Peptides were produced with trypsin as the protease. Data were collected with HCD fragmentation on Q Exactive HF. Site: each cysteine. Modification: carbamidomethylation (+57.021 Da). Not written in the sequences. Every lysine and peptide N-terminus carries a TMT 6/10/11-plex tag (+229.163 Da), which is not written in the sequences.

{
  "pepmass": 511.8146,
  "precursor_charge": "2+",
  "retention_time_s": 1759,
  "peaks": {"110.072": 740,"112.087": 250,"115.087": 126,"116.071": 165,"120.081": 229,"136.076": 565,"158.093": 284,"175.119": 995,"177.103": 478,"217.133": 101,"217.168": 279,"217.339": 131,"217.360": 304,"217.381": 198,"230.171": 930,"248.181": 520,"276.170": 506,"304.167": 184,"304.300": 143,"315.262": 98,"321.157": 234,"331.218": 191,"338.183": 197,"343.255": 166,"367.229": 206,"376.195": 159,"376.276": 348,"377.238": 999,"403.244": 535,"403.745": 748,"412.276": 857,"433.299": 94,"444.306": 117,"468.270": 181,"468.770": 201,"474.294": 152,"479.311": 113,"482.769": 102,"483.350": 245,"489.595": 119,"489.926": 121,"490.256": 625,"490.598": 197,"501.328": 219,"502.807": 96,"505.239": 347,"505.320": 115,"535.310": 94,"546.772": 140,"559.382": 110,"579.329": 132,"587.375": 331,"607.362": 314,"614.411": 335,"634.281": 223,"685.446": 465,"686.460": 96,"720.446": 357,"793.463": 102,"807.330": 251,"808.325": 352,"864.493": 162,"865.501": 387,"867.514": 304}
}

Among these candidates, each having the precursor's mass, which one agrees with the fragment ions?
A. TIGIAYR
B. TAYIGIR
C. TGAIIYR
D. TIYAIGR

A, i.e. TIGIAYR. Count of matched b and y ions: 8 for A, 2 for B, 4 for C and 5 for D.

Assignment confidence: almost certain
Peak labels:
m/z 175.119: y1
m/z 338.183: y2
m/z 579.329: y5
m/z 331.218: b1
m/z 444.306: b2
m/z 501.328: b3
m/z 614.411: b4
m/z 685.446: b5
m/z 158.093: y1-NH3
m/z 321.157: y2-NH3
m/z 502.807: prec-H2O^2
m/z 112.087: immonium R-NH3
m/z 136.076: immonium Y
m/z 230.171: tag ion